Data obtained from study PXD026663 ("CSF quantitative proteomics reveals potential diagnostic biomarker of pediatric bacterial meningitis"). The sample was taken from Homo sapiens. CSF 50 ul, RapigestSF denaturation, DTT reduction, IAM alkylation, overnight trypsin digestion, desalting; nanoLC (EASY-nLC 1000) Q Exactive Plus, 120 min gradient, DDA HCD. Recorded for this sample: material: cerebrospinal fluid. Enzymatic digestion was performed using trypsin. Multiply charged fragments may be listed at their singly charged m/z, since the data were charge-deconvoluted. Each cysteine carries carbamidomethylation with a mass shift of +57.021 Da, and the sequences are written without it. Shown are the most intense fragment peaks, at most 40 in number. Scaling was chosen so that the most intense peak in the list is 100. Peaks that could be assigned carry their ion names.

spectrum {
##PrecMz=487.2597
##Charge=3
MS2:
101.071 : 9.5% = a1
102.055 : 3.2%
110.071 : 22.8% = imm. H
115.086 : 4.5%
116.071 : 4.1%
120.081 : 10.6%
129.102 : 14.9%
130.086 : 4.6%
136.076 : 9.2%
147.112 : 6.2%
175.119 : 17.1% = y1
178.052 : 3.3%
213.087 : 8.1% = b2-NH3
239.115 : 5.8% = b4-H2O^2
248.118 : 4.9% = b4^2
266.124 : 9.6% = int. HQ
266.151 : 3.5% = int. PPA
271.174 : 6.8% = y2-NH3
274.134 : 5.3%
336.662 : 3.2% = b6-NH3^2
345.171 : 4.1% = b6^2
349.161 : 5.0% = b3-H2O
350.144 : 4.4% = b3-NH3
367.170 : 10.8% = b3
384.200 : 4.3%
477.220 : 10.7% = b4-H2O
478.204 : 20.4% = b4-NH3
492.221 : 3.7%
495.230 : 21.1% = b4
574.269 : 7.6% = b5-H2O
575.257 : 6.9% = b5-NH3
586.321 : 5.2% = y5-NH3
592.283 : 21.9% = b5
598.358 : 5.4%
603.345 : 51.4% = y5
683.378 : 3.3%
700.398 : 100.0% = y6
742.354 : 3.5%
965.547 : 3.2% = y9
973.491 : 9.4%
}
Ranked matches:
1) QTHQPPAPN[+0.9840]SLIR: 75%
Observed mass: 1458.757 Da